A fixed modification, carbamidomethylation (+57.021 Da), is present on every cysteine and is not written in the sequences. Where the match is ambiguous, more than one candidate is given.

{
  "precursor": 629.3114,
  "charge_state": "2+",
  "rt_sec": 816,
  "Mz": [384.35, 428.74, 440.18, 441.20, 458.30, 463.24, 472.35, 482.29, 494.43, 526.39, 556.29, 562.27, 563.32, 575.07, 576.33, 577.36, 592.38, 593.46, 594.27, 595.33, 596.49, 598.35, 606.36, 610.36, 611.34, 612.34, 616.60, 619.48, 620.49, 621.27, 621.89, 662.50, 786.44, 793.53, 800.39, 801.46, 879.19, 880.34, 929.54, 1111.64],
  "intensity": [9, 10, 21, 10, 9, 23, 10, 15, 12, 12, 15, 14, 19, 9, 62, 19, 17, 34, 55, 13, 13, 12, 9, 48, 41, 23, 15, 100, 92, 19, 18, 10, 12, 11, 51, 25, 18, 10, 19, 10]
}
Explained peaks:
  440.18 b5-H2O
  458.30 b5
  472.35 y4
  594.27 y11^2+
  786.44 b8
  800.39 y7
  801.46 y7 isotope
  929.54 y8
  1111.64 b11 or y10-H2O
ID: AGTVEPCAPEVK
Probability correct: 90%
Close rivals: none in contention
Mods: only the fixed ones; Calculated mass: 1256.6071 Da; Share of listed intensity explained: 23%; Cleavages seen: 4 of 11; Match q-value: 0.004; Taxon: Leishmania infantum; Neutral mass: 1256.608 Da

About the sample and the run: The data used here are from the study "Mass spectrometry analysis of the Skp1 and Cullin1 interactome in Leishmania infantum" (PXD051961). In terms of species, the sample is from Leishmania infantum. Recorded for this sample: material: promastigote cells; genotype: 3xmyc-mCherry::SKP1 tagged; treatment: anti-myc pull-down, bait SKP1; extract: anti-myc immunoprecipitate, on-bead tryptic digest. The digesting enzyme was trypsin. These are CID spectra acquired on LTQ Orbitrap Velos. Fragment tolerance: 0.5 m/z.